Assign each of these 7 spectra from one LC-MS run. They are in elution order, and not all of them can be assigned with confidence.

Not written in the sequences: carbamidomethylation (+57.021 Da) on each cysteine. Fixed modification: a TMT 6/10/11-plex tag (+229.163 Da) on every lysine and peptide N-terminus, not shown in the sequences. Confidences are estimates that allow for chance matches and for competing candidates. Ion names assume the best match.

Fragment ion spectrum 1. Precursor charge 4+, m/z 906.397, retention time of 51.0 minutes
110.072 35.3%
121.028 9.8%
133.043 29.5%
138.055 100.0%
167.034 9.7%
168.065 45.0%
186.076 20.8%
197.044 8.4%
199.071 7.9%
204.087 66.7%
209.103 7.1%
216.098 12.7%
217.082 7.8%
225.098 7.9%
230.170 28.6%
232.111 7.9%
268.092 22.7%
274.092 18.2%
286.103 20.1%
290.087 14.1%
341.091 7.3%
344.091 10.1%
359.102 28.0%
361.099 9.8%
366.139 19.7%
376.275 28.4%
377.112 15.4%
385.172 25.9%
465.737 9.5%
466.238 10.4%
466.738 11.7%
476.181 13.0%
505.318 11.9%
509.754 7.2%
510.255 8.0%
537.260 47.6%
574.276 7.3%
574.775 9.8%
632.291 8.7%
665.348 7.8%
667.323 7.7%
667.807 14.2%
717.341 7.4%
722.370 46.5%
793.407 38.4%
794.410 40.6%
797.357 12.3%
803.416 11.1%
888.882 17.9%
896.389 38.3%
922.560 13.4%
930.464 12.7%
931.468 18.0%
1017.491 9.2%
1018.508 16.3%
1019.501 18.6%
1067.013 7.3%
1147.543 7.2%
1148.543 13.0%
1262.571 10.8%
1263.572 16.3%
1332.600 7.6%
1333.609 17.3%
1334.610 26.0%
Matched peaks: 632.291 is y_13 2+, 1019.501 is b_10, 1148.543 is b_11 +E, 1263.572 is b_12 +D, 138.055 is HexNAc fragment oxonium, 168.065 is HexNAc-2H2O oxonium, 186.076 is HexNAc-H2O oxonium, 204.087 is HexNAc oxonium, 274.092 is NeuAc-H2O oxonium, 366.139 is HexHexNAc oxonium, 537.260 is Y2+Fuc 4+, 667.323 is Y2 3+, 216.098 is internal SGA, 230.170 is whole tag
Peptide call: TNGSGSGATGEDRR carrying about 2028 Da of N-glycan of unsettled composition, taking the precursor as the M+1 isotope peak
Posterior probability: 0.90

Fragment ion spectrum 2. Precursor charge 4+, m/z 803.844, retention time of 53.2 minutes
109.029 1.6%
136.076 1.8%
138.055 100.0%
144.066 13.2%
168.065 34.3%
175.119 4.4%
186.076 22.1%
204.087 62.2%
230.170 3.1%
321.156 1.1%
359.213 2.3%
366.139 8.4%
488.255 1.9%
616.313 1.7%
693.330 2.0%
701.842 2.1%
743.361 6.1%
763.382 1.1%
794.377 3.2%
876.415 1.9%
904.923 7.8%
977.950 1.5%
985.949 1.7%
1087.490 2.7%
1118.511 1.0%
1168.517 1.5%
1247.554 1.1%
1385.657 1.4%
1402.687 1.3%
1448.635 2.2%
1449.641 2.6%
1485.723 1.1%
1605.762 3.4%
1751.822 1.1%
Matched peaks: 175.119 is y_1 +R, 359.213 is b_1 +E, 488.255 is b_2 +E, 616.313 is b_3 +Q, 763.382 is b_4 +F, 321.156 is y_2-NH3, 138.055 is HexNAc fragment oxonium, 144.066 is HexNAc fragment oxonium, 168.065 is HexNAc-2H2O oxonium, 186.076 is HexNAc-H2O oxonium, 204.087 is HexNAc oxonium, 366.139 is HexHexNAc oxonium, 701.842 is Y0 2+, 876.415 is Y1+Fuc 2+, 904.923 is Y2 2+, 977.950 is Y2+Fuc 2+, 985.949 is Y3 2+, 1402.687 is Y0, 1605.762 is Y1, 1751.822 is Y1+Fuc, 136.076 is Y immonium, 230.170 is whole tag
Peptide call: EEQFN(HexNAc5Hex4Fuc1)STYR
Posterior probability: 0.90

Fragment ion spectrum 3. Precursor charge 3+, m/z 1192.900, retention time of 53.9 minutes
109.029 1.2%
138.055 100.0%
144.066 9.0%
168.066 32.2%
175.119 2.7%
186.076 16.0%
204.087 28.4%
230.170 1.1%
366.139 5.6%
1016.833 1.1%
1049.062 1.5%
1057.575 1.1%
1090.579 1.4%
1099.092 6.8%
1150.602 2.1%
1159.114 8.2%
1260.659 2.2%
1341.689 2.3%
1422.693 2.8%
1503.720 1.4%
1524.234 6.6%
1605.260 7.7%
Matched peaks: no assignments
Peptide call: no confident match

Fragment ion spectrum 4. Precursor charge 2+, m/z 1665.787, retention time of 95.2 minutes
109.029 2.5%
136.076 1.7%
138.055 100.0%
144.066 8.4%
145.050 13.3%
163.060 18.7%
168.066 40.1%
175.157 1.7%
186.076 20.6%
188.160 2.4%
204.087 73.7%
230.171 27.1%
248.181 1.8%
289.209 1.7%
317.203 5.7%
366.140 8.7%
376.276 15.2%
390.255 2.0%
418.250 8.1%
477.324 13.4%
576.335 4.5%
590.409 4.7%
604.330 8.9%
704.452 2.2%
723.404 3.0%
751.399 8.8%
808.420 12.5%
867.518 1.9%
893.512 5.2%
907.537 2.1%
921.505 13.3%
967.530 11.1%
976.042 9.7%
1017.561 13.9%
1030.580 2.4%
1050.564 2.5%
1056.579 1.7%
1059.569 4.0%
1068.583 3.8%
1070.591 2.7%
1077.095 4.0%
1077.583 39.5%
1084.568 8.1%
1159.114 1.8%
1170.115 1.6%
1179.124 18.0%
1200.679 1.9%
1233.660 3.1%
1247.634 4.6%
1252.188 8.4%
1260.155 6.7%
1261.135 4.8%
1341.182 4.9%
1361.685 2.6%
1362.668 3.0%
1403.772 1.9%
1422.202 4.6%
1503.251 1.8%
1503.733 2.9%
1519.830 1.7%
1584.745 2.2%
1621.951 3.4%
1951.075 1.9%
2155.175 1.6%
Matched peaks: 376.276 is y_1 +K, 477.324 is y_2 +T, 590.409 is y_3 +I, 704.452 is y_4 +N, 867.518 is y_5 +Y, 1030.580 is y_6 +Y, 1200.679 is y_8 +GI, 317.203 is b_1 +S, 418.250 is b_2 +T, 604.330 is b_3 +W, 751.399 is b_4 +F, 808.420 is b_5 +G, 921.505 is b_6 +I, 1084.568 is b_7 +Y, 1247.634 is b_8 +Y, 1361.685 is b_9 +N, 289.209 is a_1, 390.255 is a_2, 576.335 is a_3, 723.404 is a_4, 893.512 is a_6, 1056.579 is a_7, 138.055 is HexNAc fragment oxonium, 144.066 is HexNAc fragment oxonium, 168.066 is HexNAc-2H2O oxonium, 186.076 is HexNAc-H2O oxonium, 204.087 is HexNAc oxonium, 366.140 is HexHexNAc oxonium, 976.042 is Y0 2+, 1077.583 is Y1 2+, 1179.124 is Y2 2+, 1260.155 is Y3 2+, 1341.182 is Y4 2+, 1422.202 is Y5 2+, 1951.075 is Y0, 136.076 is Y immonium, 230.171 is whole tag
Peptide call: STWFGIYYN(HexNAc2Hex6)ITK as its M+1 isotope
Posterior probability: 0.90

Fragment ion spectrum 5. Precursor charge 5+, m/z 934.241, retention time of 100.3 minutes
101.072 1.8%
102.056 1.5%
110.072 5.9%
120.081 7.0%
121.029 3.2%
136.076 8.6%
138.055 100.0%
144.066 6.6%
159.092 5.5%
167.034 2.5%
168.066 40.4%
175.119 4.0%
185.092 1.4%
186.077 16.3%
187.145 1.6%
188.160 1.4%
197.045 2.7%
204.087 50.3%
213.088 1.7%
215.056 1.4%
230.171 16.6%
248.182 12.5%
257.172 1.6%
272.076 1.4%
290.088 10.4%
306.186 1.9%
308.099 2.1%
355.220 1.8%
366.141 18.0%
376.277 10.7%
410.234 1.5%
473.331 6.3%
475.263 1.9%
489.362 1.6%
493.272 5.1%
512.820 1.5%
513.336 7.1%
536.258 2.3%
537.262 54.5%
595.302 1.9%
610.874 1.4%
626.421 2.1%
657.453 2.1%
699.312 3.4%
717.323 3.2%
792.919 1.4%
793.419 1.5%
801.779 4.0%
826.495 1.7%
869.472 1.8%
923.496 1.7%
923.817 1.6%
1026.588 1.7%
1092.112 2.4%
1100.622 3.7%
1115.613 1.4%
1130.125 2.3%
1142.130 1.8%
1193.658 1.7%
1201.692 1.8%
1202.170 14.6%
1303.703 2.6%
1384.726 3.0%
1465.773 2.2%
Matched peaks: 376.277 is y_1 +K, 513.336 is y_2 +H, 257.172 is y_2 2+, 626.421 is y_3 +I, 826.495 is y_5 +AE, 1026.588 is y_7 +AE, 138.055 is HexNAc fragment oxonium, 144.066 is HexNAc fragment oxonium, 168.066 is HexNAc-2H2O oxonium, 186.077 is HexNAc-H2O oxonium, 204.087 is HexNAc oxonium, 366.141 is HexHexNAc oxonium, 801.779 is Y1 3+, 869.472 is Y2 3+, 923.496 is Y3 3+, 1100.622 is Y0 2+, 1202.170 is Y1 2+, 1303.703 is Y2 2+, 1384.726 is Y3 2+, 102.056 is E immonium, 110.072 is H immonium, 120.081 is F immonium, 230.171 is whole tag
Peptide call: GLGFNLTELAEAEIHK carrying about 2467 Da of N-glycan of unsettled composition
Posterior probability: 0.90

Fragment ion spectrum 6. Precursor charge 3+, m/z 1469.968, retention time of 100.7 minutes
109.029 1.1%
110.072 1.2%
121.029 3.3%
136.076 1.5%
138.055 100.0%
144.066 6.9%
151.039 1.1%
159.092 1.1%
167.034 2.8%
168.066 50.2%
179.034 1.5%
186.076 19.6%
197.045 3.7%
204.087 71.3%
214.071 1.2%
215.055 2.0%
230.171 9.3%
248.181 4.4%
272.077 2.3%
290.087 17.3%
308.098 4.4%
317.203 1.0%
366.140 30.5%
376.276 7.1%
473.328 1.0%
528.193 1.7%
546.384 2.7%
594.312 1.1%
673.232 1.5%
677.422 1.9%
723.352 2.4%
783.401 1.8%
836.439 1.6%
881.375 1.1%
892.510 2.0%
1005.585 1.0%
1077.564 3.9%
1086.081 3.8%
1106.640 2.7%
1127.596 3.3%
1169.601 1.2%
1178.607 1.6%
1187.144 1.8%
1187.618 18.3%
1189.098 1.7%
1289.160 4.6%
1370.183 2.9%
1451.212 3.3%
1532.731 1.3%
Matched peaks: 376.276 is y_1 +K, 546.384 is y_3 +GI, 677.422 is y_4 +M, 892.510 is y_6 +SQ, 1005.585 is y_7 +L, 1106.640 is y_8 +T, 317.203 is b_1 +S, 594.312 is b_3 +NY, 723.352 is b_4 +E, 836.439 is b_5 +L, 138.055 is HexNAc fragment oxonium, 144.066 is HexNAc fragment oxonium, 168.066 is HexNAc-2H2O oxonium, 186.076 is HexNAc-H2O oxonium, 204.087 is HexNAc oxonium, 290.087 is NeuGc-H2O oxonium, 308.098 is NeuGc oxonium, 366.140 is HexHexNAc oxonium, 528.193 is Hex2HexNAc oxonium, 1086.081 is Y0 2+, 1187.618 is Y1 2+, 1289.160 is Y2 2+, 1370.183 is Y3 2+, 1451.212 is Y4 2+, 136.076 is Y immonium, 230.171 is whole tag
Peptide call: SNYELN(HexNAc4Hex5NeuGc2)DTLSQMGIK
Posterior probability: 0.90

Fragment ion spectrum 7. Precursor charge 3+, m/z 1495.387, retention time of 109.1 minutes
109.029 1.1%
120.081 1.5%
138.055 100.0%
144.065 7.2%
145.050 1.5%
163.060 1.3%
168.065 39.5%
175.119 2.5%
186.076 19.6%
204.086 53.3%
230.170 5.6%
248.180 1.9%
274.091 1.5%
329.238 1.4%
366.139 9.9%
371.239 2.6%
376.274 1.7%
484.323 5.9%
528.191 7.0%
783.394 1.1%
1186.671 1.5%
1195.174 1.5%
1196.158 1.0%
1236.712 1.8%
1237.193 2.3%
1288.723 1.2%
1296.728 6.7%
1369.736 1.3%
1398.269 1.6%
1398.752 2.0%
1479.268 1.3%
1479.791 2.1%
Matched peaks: 175.119 is y_1 +R, 371.239 is y_3 +PV, 484.323 is y_4 +I, 1288.723 is y_11, 329.238 is b_1 +V, 138.055 is HexNAc fragment oxonium, 144.065 is HexNAc fragment oxonium, 168.065 is HexNAc-2H2O oxonium, 186.076 is HexNAc-H2O oxonium, 204.086 is HexNAc oxonium, 366.139 is HexHexNAc oxonium, 528.191 is Hex2HexNAc oxonium, 1195.174 is Y0 2+, 1296.728 is Y1 2+, 1369.736 is Y1+Fuc 2+, 1398.269 is Y2 2+, 120.081 is F immonium, 230.170 is whole tag
Peptide call: VTNETLTLTFTVLQDIPVR carrying about 2093 Da of N-glycan of unsettled composition, taking the precursor as the M+2 isotope peak
Posterior probability: 0.90

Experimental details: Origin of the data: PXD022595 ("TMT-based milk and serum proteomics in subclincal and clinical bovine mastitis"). Species of origin: Bos taurus. Experimental condition: material: serum. Peptides were produced with trypsin as the protease. Instrument for these spectra: Q Exactive.